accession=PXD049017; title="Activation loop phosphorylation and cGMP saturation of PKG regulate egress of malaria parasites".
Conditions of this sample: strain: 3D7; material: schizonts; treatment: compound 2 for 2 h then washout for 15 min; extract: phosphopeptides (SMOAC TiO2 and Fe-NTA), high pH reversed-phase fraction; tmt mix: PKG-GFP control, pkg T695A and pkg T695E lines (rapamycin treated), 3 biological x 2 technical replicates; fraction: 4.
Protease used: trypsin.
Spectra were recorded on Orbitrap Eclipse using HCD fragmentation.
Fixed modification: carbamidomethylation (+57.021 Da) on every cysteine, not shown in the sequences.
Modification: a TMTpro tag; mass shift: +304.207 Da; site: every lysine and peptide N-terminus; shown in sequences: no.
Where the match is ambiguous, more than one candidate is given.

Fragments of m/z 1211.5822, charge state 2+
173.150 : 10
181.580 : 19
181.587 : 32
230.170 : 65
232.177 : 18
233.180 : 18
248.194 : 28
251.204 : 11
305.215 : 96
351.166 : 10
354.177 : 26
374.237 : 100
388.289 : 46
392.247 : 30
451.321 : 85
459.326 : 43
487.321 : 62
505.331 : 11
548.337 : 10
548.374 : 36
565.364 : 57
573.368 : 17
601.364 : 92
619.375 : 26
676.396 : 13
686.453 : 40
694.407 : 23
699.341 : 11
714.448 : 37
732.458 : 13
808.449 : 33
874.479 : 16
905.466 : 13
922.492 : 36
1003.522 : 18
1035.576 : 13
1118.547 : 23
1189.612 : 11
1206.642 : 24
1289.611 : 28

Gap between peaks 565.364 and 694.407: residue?
The distance between the peaks is 129.043, which fits the residue mass of glutamate (E), 129.043.

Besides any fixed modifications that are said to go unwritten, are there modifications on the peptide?
Yes; phosphorylation on S1.

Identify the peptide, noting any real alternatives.
S[Phospho]INICEDGNINNENK, probability 99%

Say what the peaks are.
y(1) +K at 451.321 | y(2) +N at 565.364 | y(3) +E at 694.407 | y(4) +N at 808.449 | y(5) +N at 922.492 | y(6) +I at 1035.576 | y(8) +GN at 1206.642 | b(3) +S[Phospho]IN at 699.341 | y(2)-17 at 548.337 | y(3)-18 at 676.396 | y(5)-17 at 905.466 | y(8)-17 at 1189.612 | b(2)-98 at 487.321 | b(3)-98 at 601.364 | b(4)-98 at 714.448 | b(5)-98 at 874.479 | b(6)-98 at 1003.522 | b(7)-98 at 1118.547 | b(9)-98 at 1289.611 | tag ion at 305.215